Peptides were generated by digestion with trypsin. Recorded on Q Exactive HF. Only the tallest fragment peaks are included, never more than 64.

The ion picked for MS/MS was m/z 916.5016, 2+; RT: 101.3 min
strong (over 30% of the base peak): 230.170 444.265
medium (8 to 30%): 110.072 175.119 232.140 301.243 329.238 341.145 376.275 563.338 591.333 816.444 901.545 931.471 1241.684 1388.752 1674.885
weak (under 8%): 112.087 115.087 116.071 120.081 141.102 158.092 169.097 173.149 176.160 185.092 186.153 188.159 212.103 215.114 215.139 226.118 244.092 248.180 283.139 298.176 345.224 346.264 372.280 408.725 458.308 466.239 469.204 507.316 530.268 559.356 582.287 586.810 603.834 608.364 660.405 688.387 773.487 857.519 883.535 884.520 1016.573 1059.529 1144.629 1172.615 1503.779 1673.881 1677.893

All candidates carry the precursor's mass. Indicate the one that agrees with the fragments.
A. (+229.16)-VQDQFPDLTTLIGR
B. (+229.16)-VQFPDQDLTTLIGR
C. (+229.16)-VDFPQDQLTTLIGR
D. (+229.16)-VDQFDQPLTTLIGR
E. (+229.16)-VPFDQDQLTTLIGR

(+229.16)-VDFPQDQLTTLIGR, choice C.

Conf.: 99%
Peak assignments:
| m/z | ion |
|---|---|
| 175.119 | y1 |
| 232.140 | y2 |
| 345.224 | y3 |
| 458.308 | y4 |
| 559.356 | y5 |
| 660.405 | y6 |
| 773.487 | y7 |
| 901.545 | y8 |
| 1016.573 | y9 |
| 1144.629 | y10 |
| 1241.684 | y11 |
| 1388.752 | y12 |
| 1503.779 | y13 |
| 329.238 | b1 |
| 444.265 | b2 |
| 591.333 | b3 |
| 688.387 | b4 |
| 816.444 | b5 |
| 931.471 | b6 |
| 1059.529 | b7 |
| 1172.615 | b8 |
| 158.092 | y1-NH3 |
| 215.114 | y2-NH3 |
| 883.535 | y8-H2O |
| 884.520 | y8-NH3 |
| 301.243 | a1 |
| 563.338 | a3 |
| 215.139 | int LT |
| 226.118 | int PQ |
| 244.092 | int QD |
| 341.145 | int PQD |
| 469.204 | int PQDQ |
| 582.287 | int PQDQL |
| 112.087 | imm R-NH3 |
| 120.081 | imm F |
| 230.170 | cleaved tag |